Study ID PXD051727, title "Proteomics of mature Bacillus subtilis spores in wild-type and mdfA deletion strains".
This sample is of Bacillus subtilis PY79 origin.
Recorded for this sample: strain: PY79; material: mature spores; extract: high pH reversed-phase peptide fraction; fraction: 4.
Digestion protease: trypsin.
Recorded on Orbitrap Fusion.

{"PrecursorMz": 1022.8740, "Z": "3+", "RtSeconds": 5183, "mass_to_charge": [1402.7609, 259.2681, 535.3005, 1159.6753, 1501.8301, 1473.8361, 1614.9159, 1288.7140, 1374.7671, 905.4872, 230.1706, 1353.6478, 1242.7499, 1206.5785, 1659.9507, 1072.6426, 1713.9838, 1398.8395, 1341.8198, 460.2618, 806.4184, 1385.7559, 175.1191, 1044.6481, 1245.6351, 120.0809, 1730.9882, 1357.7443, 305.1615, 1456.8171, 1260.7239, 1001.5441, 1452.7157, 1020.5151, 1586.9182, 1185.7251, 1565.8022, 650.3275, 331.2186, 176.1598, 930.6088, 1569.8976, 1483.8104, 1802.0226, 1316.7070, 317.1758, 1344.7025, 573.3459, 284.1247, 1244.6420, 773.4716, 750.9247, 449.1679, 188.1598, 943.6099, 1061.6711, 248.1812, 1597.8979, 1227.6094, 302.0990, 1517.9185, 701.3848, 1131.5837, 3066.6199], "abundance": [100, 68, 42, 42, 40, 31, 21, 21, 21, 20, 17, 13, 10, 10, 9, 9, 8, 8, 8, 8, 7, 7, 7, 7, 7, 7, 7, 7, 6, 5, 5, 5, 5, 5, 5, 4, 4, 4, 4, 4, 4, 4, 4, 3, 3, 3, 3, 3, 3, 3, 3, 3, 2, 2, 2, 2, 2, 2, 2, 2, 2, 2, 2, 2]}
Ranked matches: {"[TMT6plex]-TELK[TMT6plex]NDENVLVFGEDVGVN[Deamidated]GGVFR": "almost certain, 99%"}
Modifications: a TMT 6/10/11-plex tag on the N-terminus, a TMT 6/10/11-plex tag on K4 and deamidation on N19
Molecular formula: C130[13C]8H218N32[15N]2O44
Calculated mass: 3065.6075 Da
Precursor error: -2.4 ppm
Taxon: Bacillus subtilis
Order not fixed by the main ion series: G13-E14, G17-V18, G20-F23
Ion assignments: b_8 = 1402.7609, y_5 = 535.3005, b_6 = 1159.6753, b_9 = 1501.8301, a_9 = 1473.8361, b_10 = 1614.9159, b_7 = 1288.7140, a_8 = 1374.7671, y_9 = 905.4872, cleaved tag = 230.1706, y_13 = 1353.6478, y_12 = 1206.5785, b_11 = 1713.9838, b_2 = 460.2618, y_8 = 806.4184, y_1 = 175.1191, b_5 = 1044.6481, imm(F) = 120.0809, y_2-NH3 = 305.1615, a_7 = 1260.7239, y_14 = 1452.7157, y_10 = 1020.5151, a_10 = 1586.9182, y_15 = 1565.8022, y_6 = 650.3275, b_1 = 331.2186, b_4 = 930.6088, b_9-H2O = 1483.8104, b_3 = 573.3459, FGED internal = 449.1679, b_10-NH3 = 1597.8979, GED internal = 302.0990, prec = 3066.6199